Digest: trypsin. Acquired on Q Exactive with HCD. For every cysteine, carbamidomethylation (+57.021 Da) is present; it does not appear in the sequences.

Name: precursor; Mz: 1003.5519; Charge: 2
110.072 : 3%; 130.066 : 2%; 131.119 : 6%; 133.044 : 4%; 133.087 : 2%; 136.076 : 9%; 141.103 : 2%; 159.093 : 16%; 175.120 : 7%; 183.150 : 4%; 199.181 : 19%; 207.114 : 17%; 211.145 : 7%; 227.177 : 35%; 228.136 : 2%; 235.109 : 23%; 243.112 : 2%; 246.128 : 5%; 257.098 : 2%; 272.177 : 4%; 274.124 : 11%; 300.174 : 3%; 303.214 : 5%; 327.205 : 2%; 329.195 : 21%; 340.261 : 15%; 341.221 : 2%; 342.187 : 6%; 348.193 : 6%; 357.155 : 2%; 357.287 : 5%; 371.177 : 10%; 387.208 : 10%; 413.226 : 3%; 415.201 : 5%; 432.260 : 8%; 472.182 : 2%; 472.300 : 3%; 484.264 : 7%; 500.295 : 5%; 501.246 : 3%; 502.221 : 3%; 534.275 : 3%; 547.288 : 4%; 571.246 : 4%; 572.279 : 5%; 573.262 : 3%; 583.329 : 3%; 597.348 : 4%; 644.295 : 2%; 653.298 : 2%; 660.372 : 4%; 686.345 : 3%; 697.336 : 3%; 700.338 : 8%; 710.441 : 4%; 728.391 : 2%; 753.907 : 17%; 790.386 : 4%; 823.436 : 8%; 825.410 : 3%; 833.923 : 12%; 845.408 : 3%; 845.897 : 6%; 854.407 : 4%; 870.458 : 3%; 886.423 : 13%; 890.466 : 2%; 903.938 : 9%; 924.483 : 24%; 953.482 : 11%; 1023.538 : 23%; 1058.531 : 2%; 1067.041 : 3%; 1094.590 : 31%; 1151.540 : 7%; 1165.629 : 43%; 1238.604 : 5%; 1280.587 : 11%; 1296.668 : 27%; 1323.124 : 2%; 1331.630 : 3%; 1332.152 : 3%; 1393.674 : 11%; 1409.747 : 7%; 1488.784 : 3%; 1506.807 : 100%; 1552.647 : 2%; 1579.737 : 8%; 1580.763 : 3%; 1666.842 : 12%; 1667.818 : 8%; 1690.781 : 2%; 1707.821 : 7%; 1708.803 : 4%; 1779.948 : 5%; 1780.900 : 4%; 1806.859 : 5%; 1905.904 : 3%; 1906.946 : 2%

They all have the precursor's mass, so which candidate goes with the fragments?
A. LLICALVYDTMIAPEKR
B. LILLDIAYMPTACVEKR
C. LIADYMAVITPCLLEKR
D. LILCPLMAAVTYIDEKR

LILCPLMAAVTYIDEKR, listed as D.

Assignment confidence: very strong
Ion assignments:
133.044,imm(C(cam))
136.076,imm(Y)
175.120,y1
183.150,internal PL-CO
199.181,a2
211.145,internal PL
227.177,b2
246.128,internal LC-CO
274.124,internal LC
303.214,y2
340.261,b3
342.187,internal PLM
371.177,internal LCP
387.208,internal ILC
413.226,internal PLMA
432.260,y3
472.300,a4
484.264,internal ILCP
500.295,b4
502.221,internal CPLM
547.288,y4
583.329,internal PLMAAV
597.348,b5
660.372,y5
753.907,y13²⁺
823.436,y6
825.410,y14-NH3²⁺
833.923,y14²⁺
890.466,y15²⁺
924.483,y7
1094.590,y9
1165.629,y10
1296.668,y11
1409.747,y12
1488.784,y13-H2O
1506.807,y13
1666.842,y14
Apparently also in the isolation window: AYLWDNNQVVVQWLEQHWQAGDGPR, 3+, precursor 1003.82. Ions: b2 235.109, y3 329.195, b3 348.193, y5 501.246, b4 534.275, y6 572.279, y7 700.338, y8 886.423, y10 1151.540, y11 1280.587, y12 1393.674